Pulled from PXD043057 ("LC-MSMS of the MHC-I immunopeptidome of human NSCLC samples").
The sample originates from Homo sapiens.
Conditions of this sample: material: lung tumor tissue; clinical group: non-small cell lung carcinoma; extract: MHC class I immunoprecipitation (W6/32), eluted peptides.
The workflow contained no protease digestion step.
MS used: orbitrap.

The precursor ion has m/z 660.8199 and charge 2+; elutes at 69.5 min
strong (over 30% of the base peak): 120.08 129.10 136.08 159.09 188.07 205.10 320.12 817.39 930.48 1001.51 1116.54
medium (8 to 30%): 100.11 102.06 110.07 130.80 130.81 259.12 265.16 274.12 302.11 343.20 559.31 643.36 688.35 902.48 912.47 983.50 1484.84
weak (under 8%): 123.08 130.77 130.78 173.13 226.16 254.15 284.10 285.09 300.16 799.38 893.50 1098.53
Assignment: KTLTDEELADW - almost certain, 99%
Chemical formula: C58H89N13O22
Calculated mass: 1319.6245 Da
Error: +0.6 ppm
Matched intensity: 53%
Bonds covered: 6 of 10
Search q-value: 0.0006
Source protein: Signal transducer and activator of transcription 3 (STAT3, P40763)
Position in protein: 233-243
Precursor neutral mass: 1319.625 Da
Order not shown by the fragments: K1-D5
Peak identities:
E immonium 102.06
W immonium 159.09
y1 205.10
internal-LAD 300.16
y2-H2O 302.11
y2 320.12
b5 559.31
b6 688.35
b7-H2O 799.38
b7 817.39
a8 902.48
b8-H2O 912.47
b8 930.48
b9-H2O 983.50
b9 1001.51
b10-H2O 1098.53
b10 1116.54